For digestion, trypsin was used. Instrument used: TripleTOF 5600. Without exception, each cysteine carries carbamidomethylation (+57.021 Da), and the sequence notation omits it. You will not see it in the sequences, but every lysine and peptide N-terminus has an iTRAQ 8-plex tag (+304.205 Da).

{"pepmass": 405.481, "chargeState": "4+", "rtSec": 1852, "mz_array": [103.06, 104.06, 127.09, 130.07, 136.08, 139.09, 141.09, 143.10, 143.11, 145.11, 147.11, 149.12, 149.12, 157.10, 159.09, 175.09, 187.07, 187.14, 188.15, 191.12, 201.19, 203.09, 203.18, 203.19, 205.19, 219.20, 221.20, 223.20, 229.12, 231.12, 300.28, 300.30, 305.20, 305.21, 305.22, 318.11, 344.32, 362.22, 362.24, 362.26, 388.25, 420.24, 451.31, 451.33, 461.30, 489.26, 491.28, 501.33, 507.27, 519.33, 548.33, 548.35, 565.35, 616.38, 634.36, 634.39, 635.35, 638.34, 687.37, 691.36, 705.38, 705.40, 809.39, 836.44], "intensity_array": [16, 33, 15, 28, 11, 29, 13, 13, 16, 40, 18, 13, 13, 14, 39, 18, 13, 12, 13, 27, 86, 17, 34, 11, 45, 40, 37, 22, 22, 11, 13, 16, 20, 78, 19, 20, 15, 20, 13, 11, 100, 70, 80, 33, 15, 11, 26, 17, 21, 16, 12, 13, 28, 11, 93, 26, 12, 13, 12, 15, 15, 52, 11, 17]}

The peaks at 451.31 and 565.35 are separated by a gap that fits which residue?
The step is 114.04; asparagine (N) has residue mass 114.04 and matches it.

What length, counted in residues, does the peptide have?
Residue count: 9.

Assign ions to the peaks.
y1 +K = 451.31, y2 +N = 565.35, b2 +TL = 519.33, b3 +D = 634.36, b4 +A = 705.40, b5 +M = 836.44, y2-NH3 = 548.33, b2-H2O = 501.33

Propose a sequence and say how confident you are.
TLDAMAFNK
Assignment confidence: 99%

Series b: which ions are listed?
b2, b3, b4 and b5.